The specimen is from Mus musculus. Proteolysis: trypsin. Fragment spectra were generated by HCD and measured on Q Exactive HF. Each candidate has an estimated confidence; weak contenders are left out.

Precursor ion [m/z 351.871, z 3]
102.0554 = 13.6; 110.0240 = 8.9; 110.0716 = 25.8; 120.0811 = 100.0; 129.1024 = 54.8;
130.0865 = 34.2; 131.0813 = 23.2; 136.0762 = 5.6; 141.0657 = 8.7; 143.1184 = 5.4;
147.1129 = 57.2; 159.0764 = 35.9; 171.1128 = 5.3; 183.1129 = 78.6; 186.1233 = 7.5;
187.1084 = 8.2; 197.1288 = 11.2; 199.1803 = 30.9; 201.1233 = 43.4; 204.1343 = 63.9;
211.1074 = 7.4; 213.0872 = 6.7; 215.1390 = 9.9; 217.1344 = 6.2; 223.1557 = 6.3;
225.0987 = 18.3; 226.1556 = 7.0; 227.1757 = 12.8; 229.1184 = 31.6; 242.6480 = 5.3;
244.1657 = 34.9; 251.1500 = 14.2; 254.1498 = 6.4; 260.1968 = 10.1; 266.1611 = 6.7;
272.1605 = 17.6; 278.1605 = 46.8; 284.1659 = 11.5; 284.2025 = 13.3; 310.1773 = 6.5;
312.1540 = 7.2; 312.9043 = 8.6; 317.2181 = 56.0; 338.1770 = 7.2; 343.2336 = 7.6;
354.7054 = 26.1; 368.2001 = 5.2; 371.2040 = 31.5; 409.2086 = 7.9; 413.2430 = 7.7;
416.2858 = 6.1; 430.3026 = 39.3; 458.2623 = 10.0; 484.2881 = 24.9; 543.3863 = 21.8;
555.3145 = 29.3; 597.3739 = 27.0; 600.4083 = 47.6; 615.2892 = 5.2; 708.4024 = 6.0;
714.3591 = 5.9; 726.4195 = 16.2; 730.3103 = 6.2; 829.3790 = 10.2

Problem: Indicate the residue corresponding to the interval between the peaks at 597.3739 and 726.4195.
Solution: Here the gap is 129.0456, a match for glutamate (E) with its residue mass of 129.0426.

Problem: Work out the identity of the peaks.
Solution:
- y1 +K, 147.11
- y3 +SH, 371.20
- y4 +L, 484.29
- y4^2, 242.65
- y5 +I, 597.37
- y6 +E, 726.42
- y7^2 +V, 413.24
- b2 +EV, 229.12
- y1-H2O, 129.10
- y1-NH3, 130.09
- y2-H2O, 266.16
- y6-H2O, 708.40
- y6-H2O^2, 354.71
- b2-H2O, 211.11
- b3-H2O, 310.18
- a1, 102.06
- a2, 201.12
- immonium H, 110.07

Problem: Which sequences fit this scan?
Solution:
* EVVEILSHK - firm, 99%

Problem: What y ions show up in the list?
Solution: y1, y3, y4, y5, y6 and y7.

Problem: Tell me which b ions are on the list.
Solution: b2.